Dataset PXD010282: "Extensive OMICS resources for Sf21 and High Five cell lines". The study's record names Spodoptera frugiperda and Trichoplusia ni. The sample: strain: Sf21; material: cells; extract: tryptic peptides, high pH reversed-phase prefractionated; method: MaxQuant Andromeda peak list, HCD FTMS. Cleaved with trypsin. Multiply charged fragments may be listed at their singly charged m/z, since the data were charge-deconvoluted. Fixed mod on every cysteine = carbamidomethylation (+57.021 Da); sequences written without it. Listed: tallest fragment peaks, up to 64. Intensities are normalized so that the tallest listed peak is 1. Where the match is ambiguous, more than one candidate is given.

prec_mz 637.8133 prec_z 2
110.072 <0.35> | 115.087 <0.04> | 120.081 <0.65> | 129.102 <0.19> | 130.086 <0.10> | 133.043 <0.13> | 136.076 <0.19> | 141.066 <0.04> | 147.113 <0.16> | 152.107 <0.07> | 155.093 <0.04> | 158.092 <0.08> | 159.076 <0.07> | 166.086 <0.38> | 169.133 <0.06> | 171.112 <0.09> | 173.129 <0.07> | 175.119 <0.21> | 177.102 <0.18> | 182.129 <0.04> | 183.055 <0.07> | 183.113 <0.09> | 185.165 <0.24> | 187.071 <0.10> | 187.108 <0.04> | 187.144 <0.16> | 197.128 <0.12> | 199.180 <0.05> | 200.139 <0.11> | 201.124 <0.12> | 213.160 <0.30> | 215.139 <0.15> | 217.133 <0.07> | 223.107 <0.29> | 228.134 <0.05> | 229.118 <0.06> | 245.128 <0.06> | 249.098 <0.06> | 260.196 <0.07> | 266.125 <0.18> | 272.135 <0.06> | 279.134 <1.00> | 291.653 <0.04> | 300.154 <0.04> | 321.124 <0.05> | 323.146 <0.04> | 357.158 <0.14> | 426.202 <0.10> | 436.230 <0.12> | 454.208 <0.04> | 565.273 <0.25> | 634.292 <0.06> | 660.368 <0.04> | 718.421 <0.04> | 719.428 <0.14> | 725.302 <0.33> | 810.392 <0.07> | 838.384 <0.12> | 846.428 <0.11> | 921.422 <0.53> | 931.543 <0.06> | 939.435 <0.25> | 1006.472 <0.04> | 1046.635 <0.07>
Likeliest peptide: HQGLECLTIGF - near certain, 99%
Modified residues: only the fixed ones
Monoisotopic mass: 1273.6125 Da
Backbone bonds with an ion: 9 of 10
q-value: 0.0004
Precursor neutral mass: 1273.612 Da
Termini: one end was not made by the enzyme
Residues the ladder does not order: H1-Q2
Annotation: [(120.081, "F immonium"), (921.422, "b8-H2O"), (166.086, "y1"), (110.072, "H immonium"), (725.302, "b6"), (223.107, "y2"), (565.273, "b5"), (939.435, "b8"), (266.125, "b2"), (133.043, "C(cam) immonium"), (838.384, "b7"), (436.230, "b4"), (810.392, "a7"), (249.098, "b2-NH3"), (323.146, "b3"), (300.154, "internal GLE")]